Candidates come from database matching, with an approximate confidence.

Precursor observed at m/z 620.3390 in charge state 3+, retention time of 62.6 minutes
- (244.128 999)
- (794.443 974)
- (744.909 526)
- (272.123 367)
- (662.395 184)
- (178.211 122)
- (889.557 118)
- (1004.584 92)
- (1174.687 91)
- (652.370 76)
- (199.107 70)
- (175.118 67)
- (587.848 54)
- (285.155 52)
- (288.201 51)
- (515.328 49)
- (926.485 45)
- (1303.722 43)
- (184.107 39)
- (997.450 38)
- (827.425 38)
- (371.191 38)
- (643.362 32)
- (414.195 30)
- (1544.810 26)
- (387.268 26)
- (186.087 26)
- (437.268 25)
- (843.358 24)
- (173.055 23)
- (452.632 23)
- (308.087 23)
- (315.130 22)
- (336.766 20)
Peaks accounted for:
173.055,b1+
175.118,y1+
186.087,int(GQ)
244.128,a2+
272.123,b2+
285.155,int(VGQ)
288.201,y2+
315.130,int(GQE)
371.191,b3+
387.268,y3+
414.195,int(VGQE)
515.328,y4+
587.848,y10++
643.362,y11-H2O++
652.370,y11++
662.395,y5+
744.909,y13++
794.443,y14++
889.557,y7+
1004.584,y8+
1174.687,y10+
1303.722,y11+
Peptide call: (+57.02)-DVVGQEGLDKVFQVLR - 85%; something else - 15%
Modifications: carbamidomethylation on the N-terminus
Error: +0.2 ppm
Cleavages seen: 12 of 15
Taxon: Mycolicibacterium smegmatis
Observed mass: 1857.995 Da
Stretches of unproven order: G4-Q5, G7-L8, K10-V11

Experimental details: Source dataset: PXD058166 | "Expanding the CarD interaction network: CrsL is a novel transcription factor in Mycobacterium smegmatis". The biological material was derived from Mycolicibacterium smegmatis. Recorded for this sample: material: cells; genotype: CarD-FLAG; treatment: anhydrotetracycline induction; dose: 1 ng/mL anhydrotetracycline; time: stationary phase (24 h); medium: Middlebrook 7H9 with 0.2% glycerol and 0.05% Tween 80; extract: anti-FLAG immunoprecipitation eluate. Digestion of the proteins employed trypsin. The spectra come from Orbitrap Fusion Lumos, and fragmentation was by HCD.